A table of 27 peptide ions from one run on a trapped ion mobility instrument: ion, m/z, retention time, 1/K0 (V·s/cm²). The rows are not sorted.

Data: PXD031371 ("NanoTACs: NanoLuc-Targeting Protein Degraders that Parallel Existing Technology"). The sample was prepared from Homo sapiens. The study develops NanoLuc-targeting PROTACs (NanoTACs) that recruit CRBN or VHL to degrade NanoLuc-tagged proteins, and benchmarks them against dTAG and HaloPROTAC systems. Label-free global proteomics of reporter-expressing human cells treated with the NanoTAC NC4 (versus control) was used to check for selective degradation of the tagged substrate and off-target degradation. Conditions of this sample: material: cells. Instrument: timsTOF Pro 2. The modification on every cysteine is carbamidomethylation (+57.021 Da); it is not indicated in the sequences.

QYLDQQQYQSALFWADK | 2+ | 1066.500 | 94.7 min | 1.191
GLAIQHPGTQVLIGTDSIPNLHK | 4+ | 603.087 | 83.8 min | 0.884
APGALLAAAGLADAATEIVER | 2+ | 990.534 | 110.8 min | 1.173
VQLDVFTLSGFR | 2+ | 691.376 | 102.1 min | 0.966
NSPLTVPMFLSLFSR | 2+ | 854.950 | 114.7 min | 1.063
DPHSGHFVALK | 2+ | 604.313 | 37.5 min | 0.914
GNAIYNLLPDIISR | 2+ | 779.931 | 105.5 min | 0.994
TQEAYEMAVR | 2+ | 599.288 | 49.1 min | 0.884
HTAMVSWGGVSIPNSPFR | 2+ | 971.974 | 93.0 min | 1.127
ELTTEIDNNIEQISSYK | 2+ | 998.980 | 92.5 min | 1.139
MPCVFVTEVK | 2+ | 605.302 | 75.3 min | 0.881
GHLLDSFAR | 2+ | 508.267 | 53.8 min | 0.841
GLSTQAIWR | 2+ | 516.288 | 64.8 min | 0.815
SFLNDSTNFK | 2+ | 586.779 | 64.9 min | 0.889
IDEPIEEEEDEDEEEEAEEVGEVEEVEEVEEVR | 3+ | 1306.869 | 105.9 min | 1.137
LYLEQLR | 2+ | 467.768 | 64.7 min | 0.822
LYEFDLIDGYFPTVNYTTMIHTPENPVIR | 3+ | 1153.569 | 112.0 min | 1.079
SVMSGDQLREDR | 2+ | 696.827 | 41.0 min | 0.961
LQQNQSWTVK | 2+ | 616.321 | 45.0 min | 0.895
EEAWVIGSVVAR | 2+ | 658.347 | 85.8 min | 0.940
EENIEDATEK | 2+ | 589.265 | 37.4 min | 0.854
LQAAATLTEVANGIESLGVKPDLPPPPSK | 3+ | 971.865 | 106.8 min | 1.052
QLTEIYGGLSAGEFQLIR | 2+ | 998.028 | 102.6 min | 1.139
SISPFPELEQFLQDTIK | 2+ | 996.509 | 116.4 min | 1.183
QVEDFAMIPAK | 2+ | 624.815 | 72.6 min | 0.917
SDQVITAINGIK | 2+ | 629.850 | 70.9 min | 0.919
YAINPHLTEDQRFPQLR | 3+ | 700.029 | 74.7 min | 0.901